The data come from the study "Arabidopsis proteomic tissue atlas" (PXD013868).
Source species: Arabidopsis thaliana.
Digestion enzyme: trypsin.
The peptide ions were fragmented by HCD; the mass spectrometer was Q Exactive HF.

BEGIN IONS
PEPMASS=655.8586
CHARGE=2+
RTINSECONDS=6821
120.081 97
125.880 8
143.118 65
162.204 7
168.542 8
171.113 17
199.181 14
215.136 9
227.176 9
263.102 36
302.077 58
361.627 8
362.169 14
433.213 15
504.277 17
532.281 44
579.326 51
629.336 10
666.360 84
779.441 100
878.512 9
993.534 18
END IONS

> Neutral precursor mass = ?
1309.703 Da; that is (m/z − 1.00728) times 2.

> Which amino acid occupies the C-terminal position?
The residue is arginine (R).

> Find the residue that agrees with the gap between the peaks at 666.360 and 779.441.
The residue mass of leucine or isoleucine (L/I) is 113.084, which matches the gap of 113.081.

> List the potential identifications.
GIFDVISGVTFR, near certain

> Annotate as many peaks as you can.
120.08 immonium F; 143.12 a2; 171.11 b2; 263.10 int. FD; 362.17 int. FDV; 433.21 b4; 532.28 b5; 579.33 y5; 666.36 y6; 779.44 y7; 878.51 y8; 993.53 y9

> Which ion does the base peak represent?
What appears at m/z 779.441 is y7, namely the last 7 residues (ISGVTFR), charge 1+.

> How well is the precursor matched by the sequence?
Referenced to the computed m/z of 655.8588, the error is -0.3 ppm.

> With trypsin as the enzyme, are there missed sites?
No, none.

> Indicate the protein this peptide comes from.
rhamnogalacturonan endolyase (C24_LOCUS990, A0A5S9TIS2), residues 134 to 145 (shared; other genes: 5).